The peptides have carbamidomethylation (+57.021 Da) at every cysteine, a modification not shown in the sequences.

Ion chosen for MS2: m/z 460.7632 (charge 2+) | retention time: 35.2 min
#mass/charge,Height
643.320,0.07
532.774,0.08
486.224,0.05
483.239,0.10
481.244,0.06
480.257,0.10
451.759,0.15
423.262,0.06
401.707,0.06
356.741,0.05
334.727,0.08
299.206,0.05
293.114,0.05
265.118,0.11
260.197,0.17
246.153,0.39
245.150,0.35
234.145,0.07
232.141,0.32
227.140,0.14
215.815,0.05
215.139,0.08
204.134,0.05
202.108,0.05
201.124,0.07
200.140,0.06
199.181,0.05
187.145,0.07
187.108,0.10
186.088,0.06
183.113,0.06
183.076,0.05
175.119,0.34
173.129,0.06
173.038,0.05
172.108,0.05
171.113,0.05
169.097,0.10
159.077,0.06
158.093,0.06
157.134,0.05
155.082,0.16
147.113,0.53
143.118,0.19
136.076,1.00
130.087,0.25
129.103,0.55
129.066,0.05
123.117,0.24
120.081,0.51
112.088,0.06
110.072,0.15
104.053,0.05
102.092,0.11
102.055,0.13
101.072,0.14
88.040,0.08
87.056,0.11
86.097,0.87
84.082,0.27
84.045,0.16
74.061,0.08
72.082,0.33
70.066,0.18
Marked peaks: 147.11 (y(1) +K) | 260.20 (y(2) +I) | 423.26 (y(3) +Y) | 129.10 (y(1)-H2O) | 130.09 (y(1)-NH3) | 183.08 (b(2)-NH3) | 480.26 (b(5)-H2O) | 481.24 (b(5)-NH3) | 643.32 (b(6)-H2O) | 101.07 (a(1)) | 172.11 (a(2)) | 451.76 (precursor-H2O++) | 84.05 (Q-NH3 immonium) | 84.08 (K-NH3 immonium) | 86.10 (L/I immonium) | 87.06 (N immonium) | 136.08 (Y immonium)
Peptide call: QAANLYIK (prob. 85%)
Modifications: none | Chemical formula: C42H69N11O12 | Monoisotopic mass: 919.5127 Da | Mass error: -0.9 ppm | Bond coverage: 3 of 7 | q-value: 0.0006 | Source protein: Mercuric reductase (Esi_0006_0185, D8LQL6) | Protein positions: 547-554 | Organism: Ectocarpus siliculosus | Precursor neutral mass: 919.512 Da | Residues the ladder does not order: Q1-L5

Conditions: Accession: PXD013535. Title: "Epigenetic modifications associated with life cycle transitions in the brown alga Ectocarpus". Sampled organism(s): Ectocarpus siliculosus. Recorded for this sample: strain: Ec32; material: histones from isolated nuclei; extract: acid-extracted histones, SDS-PAGE gel band, protease digest. Proteins were proteolysed with trypsin. The instrument in this experiment was Q Exactive HF-X; ions were fragmented by HCD.